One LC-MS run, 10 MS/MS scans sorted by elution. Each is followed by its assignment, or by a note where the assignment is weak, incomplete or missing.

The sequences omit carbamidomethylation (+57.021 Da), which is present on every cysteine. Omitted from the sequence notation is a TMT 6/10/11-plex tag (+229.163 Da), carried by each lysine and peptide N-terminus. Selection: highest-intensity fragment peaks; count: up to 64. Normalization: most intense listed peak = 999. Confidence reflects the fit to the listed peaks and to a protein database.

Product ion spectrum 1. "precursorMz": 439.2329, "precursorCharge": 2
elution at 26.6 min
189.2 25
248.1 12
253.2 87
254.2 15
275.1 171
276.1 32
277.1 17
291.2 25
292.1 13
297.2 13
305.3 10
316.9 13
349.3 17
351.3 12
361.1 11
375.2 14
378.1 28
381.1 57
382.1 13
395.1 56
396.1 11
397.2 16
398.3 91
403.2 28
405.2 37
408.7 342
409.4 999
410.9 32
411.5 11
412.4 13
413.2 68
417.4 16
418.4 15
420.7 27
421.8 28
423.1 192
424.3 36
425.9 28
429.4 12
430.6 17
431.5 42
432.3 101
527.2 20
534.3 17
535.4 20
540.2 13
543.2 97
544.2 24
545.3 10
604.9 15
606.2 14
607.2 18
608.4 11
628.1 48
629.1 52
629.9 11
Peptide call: no confident match

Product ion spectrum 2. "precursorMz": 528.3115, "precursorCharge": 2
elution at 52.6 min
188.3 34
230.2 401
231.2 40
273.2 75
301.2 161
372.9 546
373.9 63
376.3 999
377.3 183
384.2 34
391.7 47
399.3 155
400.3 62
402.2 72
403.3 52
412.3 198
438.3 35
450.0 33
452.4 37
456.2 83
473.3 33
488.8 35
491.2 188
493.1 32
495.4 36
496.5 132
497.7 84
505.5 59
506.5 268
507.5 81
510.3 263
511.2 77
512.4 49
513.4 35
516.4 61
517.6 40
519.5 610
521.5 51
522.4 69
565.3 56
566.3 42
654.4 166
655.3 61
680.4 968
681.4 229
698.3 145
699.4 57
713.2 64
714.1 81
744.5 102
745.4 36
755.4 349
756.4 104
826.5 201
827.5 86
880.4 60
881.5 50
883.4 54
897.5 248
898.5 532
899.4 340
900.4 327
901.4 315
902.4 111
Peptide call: not identified

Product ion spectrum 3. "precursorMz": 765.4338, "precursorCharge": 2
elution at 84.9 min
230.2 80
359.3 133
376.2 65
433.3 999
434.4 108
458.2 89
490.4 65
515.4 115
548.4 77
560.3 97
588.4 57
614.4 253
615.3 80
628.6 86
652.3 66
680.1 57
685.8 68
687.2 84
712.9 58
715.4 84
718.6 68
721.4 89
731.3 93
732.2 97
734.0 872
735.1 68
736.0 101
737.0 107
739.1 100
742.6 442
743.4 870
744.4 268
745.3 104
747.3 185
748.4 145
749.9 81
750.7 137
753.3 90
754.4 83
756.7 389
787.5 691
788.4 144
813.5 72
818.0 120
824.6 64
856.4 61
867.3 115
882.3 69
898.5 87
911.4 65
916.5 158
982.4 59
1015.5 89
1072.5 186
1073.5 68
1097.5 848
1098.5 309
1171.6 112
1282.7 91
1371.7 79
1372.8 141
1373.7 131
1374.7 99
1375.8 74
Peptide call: none found

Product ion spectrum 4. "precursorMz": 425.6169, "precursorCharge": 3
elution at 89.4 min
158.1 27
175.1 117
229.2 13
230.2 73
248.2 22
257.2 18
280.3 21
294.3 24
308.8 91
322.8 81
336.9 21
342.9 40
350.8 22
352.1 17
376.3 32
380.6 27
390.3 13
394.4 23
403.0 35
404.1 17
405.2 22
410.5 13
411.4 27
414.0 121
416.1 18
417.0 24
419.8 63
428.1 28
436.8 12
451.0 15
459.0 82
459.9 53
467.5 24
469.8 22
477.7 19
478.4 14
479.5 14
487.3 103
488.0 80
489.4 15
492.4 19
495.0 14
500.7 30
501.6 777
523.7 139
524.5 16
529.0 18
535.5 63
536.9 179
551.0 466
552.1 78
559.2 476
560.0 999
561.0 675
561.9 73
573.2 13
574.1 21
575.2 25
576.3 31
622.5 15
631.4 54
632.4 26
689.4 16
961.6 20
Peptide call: GKPLFVR
Chance of being right: 0.65
Other candidates: none found
Annotated peaks: 175.1: y1; 631.4: y5; 322.8: b2++; 428.1: b4++; 501.6: b5++; 551.0: b6++; 158.1: y1-NH3; 632.4: y5 13C

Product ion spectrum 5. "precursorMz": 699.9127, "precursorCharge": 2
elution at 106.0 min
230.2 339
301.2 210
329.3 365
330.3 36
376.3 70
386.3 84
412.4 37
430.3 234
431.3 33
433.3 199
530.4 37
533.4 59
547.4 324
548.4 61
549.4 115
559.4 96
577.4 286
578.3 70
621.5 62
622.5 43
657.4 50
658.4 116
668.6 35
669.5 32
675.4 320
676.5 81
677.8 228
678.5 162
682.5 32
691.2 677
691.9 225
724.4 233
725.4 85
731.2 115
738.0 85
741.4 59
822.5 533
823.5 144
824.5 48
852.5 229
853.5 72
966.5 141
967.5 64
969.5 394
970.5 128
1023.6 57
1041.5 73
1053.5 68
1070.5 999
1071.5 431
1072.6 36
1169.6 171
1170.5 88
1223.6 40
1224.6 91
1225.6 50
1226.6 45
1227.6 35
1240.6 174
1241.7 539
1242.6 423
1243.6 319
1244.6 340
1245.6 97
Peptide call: VTFFQNGK
Chance of being right: 0.99
Other candidates: none found
Mods: only the fixed ones
Chemical formula: C60[13C]8H105N13[15N]2O16
Intensity explained: 63%
Annotated peaks: 376.3: y1; 433.3: y2; 547.4: y3; 675.4: y4; 822.5: y5; 969.5: y6; 1070.5: y7; 329.3: b1; 430.3: b2; 577.4: b3; 724.4: b4; 852.5: b5; 966.5: b6; 1023.6: b7; 530.4: y3-NH3; 657.4: y4-H2O; 658.4: y4-NH3; 1053.5: y7-NH3; 412.4: b2-H2O; 559.4: b3-H2O; 301.2: a1; 549.4: a3; 691.2: p-H2O++; 431.3: b2 13C; 548.4: y3 13C; 578.3: b3 13C; 676.5: y4 13C; 725.4: b4 13C; 823.5: y5 13C; 853.5: b5 13C; 967.5: b6 13C; 970.5: y6 13C; 1071.5: y7 13C

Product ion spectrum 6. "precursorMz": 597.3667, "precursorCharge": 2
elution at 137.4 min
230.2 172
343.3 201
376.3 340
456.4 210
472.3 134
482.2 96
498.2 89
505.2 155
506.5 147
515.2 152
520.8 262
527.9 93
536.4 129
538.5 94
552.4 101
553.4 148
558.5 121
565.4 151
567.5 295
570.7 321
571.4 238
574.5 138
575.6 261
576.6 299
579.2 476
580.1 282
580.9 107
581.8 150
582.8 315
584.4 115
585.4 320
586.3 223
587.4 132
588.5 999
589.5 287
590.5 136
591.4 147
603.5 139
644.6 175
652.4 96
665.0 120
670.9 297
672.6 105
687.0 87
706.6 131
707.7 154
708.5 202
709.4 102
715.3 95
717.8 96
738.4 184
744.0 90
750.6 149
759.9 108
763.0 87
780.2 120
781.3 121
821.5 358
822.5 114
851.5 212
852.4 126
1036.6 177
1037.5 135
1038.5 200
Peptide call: LLFFAPTR
Chance of being right: 0.70
Other candidates: none found
Annotated peaks: 591.4: y5; 738.4: y6; 851.5: y7; 343.3: b1; 456.4: b2; 603.5: b3; 750.6: b4; 821.5: b5; 585.4: b3-H2O; 588.5: p-H2O++; 822.5: b5 13C; 852.4: y7 13C

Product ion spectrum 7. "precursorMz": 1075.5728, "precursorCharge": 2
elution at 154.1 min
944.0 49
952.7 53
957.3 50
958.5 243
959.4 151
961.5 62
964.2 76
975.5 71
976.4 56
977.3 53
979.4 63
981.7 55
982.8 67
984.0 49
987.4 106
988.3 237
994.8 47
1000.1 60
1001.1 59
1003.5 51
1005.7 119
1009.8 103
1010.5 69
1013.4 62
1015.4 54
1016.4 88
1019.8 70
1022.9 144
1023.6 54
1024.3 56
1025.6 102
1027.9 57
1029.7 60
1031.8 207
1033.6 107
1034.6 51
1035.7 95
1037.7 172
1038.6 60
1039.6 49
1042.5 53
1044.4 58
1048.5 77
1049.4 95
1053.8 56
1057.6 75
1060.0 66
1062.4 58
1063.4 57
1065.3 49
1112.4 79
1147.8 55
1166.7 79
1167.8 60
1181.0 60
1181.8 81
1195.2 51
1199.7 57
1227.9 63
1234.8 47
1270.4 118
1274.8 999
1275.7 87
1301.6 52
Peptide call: not identified

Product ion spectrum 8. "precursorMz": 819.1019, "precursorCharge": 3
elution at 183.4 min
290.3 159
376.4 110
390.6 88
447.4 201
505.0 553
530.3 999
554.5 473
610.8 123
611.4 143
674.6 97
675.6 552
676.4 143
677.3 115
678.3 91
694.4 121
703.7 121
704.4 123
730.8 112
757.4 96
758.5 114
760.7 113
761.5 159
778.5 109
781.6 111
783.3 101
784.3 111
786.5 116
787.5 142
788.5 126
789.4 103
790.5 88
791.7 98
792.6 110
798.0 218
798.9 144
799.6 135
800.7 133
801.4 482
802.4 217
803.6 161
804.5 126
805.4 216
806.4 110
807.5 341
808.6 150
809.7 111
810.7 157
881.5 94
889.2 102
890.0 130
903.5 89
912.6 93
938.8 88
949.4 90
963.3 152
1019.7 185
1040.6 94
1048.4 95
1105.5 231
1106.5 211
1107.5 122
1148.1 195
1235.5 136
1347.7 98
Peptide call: unidentified

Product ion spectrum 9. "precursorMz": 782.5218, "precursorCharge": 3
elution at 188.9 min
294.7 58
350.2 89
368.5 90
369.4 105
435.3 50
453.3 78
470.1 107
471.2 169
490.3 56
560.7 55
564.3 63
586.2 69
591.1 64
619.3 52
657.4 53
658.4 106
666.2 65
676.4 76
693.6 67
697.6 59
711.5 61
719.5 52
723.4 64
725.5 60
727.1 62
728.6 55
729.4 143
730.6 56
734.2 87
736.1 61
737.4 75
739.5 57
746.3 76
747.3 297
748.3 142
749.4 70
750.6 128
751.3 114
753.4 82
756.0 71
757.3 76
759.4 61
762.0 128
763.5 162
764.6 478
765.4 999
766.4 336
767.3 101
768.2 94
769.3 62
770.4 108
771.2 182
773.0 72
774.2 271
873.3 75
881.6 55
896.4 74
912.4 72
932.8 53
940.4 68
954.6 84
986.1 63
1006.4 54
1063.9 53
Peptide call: unknown

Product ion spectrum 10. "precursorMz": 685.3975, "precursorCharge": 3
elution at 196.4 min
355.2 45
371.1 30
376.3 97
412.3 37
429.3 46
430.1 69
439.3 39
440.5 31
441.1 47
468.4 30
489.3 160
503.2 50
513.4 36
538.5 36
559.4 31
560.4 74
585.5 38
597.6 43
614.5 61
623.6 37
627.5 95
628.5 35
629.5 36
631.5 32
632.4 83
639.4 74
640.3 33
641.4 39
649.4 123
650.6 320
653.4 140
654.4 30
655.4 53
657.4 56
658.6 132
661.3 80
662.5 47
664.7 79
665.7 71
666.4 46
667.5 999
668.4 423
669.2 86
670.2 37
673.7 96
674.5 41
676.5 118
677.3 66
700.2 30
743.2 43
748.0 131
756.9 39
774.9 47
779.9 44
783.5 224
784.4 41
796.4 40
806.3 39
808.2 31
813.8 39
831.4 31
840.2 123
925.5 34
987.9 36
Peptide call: unknown

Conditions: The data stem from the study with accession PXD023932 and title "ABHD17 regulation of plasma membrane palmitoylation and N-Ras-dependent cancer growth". Sample organism: Homo sapiens. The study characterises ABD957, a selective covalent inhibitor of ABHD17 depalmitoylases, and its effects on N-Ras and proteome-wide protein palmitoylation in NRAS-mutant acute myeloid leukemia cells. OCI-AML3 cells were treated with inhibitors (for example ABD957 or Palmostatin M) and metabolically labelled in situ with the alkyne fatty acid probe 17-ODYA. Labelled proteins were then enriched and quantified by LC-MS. Sample conditions: strain: OCI-AML3; material: cells. Enzyme used for proteolysis: trypsin. The data were collected using CID fragmentation. Low-resolution MS/MS; allow 0.5 m/z on fragment masses.